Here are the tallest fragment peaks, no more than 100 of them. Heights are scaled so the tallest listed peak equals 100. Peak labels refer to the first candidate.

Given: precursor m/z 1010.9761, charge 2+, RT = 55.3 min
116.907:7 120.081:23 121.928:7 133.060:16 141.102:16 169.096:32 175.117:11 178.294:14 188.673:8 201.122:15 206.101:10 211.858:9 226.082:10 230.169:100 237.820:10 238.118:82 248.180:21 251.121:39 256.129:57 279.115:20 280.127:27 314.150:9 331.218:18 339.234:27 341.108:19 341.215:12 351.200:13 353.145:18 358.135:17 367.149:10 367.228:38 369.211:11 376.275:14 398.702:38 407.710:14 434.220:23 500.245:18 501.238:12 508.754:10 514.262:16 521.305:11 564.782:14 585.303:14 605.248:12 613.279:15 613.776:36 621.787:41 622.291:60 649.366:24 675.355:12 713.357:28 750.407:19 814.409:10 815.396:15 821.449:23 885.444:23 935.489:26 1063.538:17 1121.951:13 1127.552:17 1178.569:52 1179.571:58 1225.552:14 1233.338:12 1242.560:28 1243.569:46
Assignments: 133.06 y1 | 280.13 y2 | 367.23 b1 | 514.26 b2 | 585.30 b3 | 713.36 b4 | 814.41 b5 | 885.44 b6 | 1127.55 b8 | 1242.56 b9 | 621.79 b9^2 | 521.31 b3-64 | 750.41 b5-64 | 821.45 b6-64 | 935.49 b7-64 | 1063.54 b8-64 | 1178.57 b9-64 | 1225.55 b9-17 | 613.28 b9-17^2 | 339.23 a1 | 238.12 internal PAS-18 | 256.13 internal PAS | 358.14 internal NQD | 369.21 internal PASI | 120.08 immonium F | 230.17 tag ion | 622.29 b9^2+i | 1179.57 b9-64+i
Suggested sequence: (+229.16)-HM(+15.99)AQTANQDPASIMFN, firm
Elemental formula: C82[13C]4H134N23[15N]O28S2; Matched intensity: 58%; Cleavages seen: 10 of 15; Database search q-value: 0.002; Neutral mass: 2019.938 Da

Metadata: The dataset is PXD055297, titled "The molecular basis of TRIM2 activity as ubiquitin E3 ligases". Organisms in this study: Homo sapiens and Mus musculus. Conditions of this sample: method: TMT isobaric labelling, high pH reversed-phase fractionation, nanoLC-MS/MS DDA; fraction: fraction 10. Proteolysis was carried out with trypsin. Precursors were fragmented using HCD.